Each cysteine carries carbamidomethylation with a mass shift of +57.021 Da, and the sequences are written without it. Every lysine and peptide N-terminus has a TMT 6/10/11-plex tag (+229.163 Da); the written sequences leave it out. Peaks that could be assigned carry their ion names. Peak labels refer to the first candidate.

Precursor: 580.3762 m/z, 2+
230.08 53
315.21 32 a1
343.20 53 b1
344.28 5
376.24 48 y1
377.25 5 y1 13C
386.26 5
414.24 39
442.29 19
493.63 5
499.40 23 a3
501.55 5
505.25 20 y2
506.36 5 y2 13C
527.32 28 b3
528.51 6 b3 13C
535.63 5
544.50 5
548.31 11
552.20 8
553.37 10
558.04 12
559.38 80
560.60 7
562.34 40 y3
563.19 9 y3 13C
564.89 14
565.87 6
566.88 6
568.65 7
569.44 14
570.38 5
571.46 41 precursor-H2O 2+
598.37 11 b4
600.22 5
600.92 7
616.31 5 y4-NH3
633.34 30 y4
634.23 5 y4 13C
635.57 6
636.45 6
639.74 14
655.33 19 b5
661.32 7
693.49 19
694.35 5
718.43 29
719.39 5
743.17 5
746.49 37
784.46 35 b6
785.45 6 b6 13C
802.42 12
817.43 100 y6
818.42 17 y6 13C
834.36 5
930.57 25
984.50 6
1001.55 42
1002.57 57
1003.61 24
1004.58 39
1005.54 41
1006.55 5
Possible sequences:
1. LLAAGEK, probability 55%
2. LALAGEK, probability 25%
3. LVGVEGK, probability 5%

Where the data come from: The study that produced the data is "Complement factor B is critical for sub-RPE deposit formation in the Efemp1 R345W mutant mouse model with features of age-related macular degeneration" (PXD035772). Source organism: Mus musculus. Digestion of the proteins employed trypsin. The instrument in this experiment was Orbitrap Fusion Lumos; ions were fragmented by CID. MS2 resolution: low (0.5 m/z tolerance).